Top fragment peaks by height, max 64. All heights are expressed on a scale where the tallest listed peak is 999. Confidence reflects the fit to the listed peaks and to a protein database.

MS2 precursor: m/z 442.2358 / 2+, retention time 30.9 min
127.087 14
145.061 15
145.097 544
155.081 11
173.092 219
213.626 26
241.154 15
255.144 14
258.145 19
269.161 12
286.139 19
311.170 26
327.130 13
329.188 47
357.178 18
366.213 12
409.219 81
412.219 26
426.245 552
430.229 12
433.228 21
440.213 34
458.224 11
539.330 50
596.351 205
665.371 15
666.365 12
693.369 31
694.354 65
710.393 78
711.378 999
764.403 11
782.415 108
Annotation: y4 = 426.245, y4 2+ = 213.626, y5 +L = 539.330, y6 +G = 596.351, y7 +N(deam) = 711.378, y8 +A = 782.415, b2 +TA = 173.092, b5 +N(deam)GL = 458.224, y2-NH3 = 255.144, y4-NH3 = 409.219, y7-NH3 = 694.354, b2-H2O = 155.081, b4-H2O = 327.130, b5-H2O = 440.213, a2 = 145.097, a5 = 430.229, precursor-H2O 2+ = 433.228, int N(deam)GL = 286.139, int AN(deam)GL = 357.178
Candidate: TAN(deam)GLPGPR
Match confidence: 99%
Elemental formula: C37H62N12O13 | Monoisotopic mass: 882.4559 Da | Precursor error: +1.3 ppm | From protein: GAS2-like protein 1 (GAS2L1, Q99501) | Position in protein: 586-594 | Neutral mass: 882.457 Da

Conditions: The specimen is from Homo sapiens. Protease used: trypsin. MS/MS fragmentation: HCD.